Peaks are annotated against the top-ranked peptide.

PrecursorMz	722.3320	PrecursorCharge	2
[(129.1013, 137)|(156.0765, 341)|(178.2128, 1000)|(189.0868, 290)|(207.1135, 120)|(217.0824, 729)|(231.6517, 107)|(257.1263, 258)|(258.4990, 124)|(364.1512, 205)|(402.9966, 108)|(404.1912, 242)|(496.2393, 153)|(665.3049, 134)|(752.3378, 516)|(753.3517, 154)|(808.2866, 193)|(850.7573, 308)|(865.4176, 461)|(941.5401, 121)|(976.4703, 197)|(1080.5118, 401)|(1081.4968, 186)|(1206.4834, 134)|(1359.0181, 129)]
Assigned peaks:
156.08 → y1 +H
257.13 → y2 +T
404.19 → y3 +F
665.30 → y5 +NF
752.34 → y6 +S
865.42 → y7 +L
1080.51 → y9 +SQ
217.08 → b2 +SE
364.15 → b3 +F
189.09 → a2
Proposed sequence: SEFSQLSNFFTH
Estimated confidence: very strong
PTMs: none | Chemical formula: C66H90N16O21 | Theoretical neutral mass: 1442.6466 Da | Error: +1.9 ppm | Protein match: Histidine-rich glycoprotein (HRG, F6ZZL9) | Location: 510-521 | Taxon: Macaca mulatta | Measured neutral mass: 1442.649 Da

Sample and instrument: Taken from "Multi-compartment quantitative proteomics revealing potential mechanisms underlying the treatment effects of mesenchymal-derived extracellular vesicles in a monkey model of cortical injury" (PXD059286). The sample is from Macaca mulatta. Peptides were generated by digestion with trypsin. Instrument used: Orbitrap Fusion Lumos. Fragmentation used: HCD.